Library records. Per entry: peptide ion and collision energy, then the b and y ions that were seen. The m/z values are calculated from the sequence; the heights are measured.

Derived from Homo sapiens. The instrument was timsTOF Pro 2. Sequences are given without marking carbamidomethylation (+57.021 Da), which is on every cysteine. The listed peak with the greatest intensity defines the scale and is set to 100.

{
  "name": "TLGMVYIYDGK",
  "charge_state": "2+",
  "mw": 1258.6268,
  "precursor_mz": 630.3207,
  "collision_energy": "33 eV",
  "peak_mz": [857.440,595.309,482.225,1045.502,272.160,758.372,1113.529],
  "RelativeIntensity": [100,88,62,43,18,18,18],
  "label": ["y7","y5","y4","y9","b3","y6","b10"]
}

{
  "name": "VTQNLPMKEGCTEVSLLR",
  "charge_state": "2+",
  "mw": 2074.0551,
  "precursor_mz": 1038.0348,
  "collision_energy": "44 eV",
  "peak_mz": [1488.682,587.388,817.478,1041.540,556.309,1291.667,784.402,1034.530,443.225,1519.761,1587.750],
  "RelativeIntensity": [100,90,88,82,55,49,47,47,43,43,41],
  "label": ["b13","y5","y7","b9","b5","y11","b7","y9","b4","y13","b14"]
}

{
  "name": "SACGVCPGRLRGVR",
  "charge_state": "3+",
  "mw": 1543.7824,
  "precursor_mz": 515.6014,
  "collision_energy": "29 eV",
  "peak_mz": [613.849,729.382,535.804,693.864,455.788,685.843,300.701,585.338,487.310,319.107,376.129,331.209],
  "RelativeIntensity": [100,59,58,42,35,35,32,30,18,16,16,7],
  "label": ["y11++","y13++","y9++","y12++","y8++","b13++","y5++","y10++","y4","b3","b4","y3"]
}

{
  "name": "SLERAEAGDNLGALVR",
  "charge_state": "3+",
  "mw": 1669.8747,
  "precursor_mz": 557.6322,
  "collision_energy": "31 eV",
  "peak_mz": [515.330,458.309,1043.475,814.405,929.432,486.267,557.796,628.414,578.783,742.457,642.813,735.887,387.271,274.187,686.347,671.365,201.123,914.505,757.384,258.169,857.484,557.304,699.355,465.220],
  "RelativeIntensity": [100,21,14,13,12,10,9,8,8,7,6,6,5,5,5,4,4,3,3,3,3,2,2,2],
  "label": ["y5","y4","b10","b8","b9","b4","y11++","y6","b11++","y7","b13++","y14++","y3","y2","b6","y13++","b2","y9","b7","y5++","y8","b5","b14++","b9++"]
}